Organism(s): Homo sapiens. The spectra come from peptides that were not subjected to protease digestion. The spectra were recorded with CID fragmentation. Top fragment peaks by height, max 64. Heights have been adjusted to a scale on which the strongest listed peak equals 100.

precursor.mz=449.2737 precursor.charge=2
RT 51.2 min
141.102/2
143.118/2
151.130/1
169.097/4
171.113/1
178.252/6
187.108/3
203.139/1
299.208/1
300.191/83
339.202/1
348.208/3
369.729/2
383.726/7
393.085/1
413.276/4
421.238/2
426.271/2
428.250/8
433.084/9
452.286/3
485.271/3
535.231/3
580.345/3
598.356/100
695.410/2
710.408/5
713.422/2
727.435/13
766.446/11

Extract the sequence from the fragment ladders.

Taking the precursor at m/z 449.2737 with its charge of 2+, we get a neutral mass of 896.533 Da.

From the C-terminus, the y series, with water plus one proton (19.018) as its origin:
y2 203.139: +184.121 = possibly A + L/I
y3 300.191: +97.052 = P
y4 413.276: +113.085 = L/I
y(n) 727.435: +314.159 = possibly K + W
Delta (MH+ - last y): 170.11 = possibly A + V, or G + L/I

From the N-terminus, the b series, with one proton (1.007) as its origin:
b2 171.113: +170.106 = possibly A + V, or G + L/I
b3 299.208: +128.095 = K
b4 428.250: +129.042 = E
b5 485.271: +57.021 = G
b6 598.356: +113.085 = L/I
b7 695.410: +97.054 = P
b8 766.446: +71.036 = A
The last b ion falls 113.08 short of MH+ minus water, which corresponds to L/I

These steps get as far as (170.106 Da)KEGLPAL, leaving the gaps open. Any L could be I.

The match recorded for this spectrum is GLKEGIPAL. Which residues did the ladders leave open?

The gap of 170.106 is GL, calculated 170.106.
Whole peptide: calculated 896.533 Da, measured 896.533.

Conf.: very strong
Fragment annotation: b6 at 598.356, y3 at 300.191, y7 at 727.435, b8 at 766.446, b4 at 428.250, b8^2 at 383.726, y7-17 at 710.408, PA internal at 169.097, y4 at 413.276, b6-18 at 580.345, b5 at 485.271, b7^2 at 348.208, a2 at 143.118, PA-28 internal at 141.102, b7 at 695.410, b7-18^2 at 339.202, b2 at 171.113, y2 at 203.139, b3 at 299.208